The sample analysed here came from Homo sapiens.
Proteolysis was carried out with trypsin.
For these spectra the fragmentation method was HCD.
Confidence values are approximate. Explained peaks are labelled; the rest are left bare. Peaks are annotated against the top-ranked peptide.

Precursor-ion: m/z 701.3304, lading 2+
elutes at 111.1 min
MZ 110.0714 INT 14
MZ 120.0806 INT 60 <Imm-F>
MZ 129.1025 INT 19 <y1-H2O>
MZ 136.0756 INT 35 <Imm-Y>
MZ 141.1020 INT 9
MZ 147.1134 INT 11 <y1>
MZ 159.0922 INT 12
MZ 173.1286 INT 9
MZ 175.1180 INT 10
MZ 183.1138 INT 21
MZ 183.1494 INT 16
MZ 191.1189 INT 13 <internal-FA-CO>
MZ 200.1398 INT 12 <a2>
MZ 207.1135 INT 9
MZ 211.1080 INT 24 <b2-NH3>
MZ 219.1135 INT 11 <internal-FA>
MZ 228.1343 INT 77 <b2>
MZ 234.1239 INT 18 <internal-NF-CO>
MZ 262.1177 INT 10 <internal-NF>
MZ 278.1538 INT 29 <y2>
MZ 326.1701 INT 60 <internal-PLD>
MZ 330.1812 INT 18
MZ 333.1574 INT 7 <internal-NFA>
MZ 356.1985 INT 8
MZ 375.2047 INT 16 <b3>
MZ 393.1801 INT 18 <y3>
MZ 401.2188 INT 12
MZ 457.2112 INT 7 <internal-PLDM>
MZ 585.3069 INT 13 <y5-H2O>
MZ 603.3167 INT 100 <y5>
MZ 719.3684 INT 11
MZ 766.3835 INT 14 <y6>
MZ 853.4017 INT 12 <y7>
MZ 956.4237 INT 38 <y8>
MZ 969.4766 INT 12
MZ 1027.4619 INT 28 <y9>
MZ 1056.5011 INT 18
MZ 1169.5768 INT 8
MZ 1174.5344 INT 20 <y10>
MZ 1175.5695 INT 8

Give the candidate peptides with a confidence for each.
INFACSYPLDMK
Conf.: 99%

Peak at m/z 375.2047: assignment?
The signal at m/z 375.2047 is annotated b3: the first 3 residues (INF), charge 1+.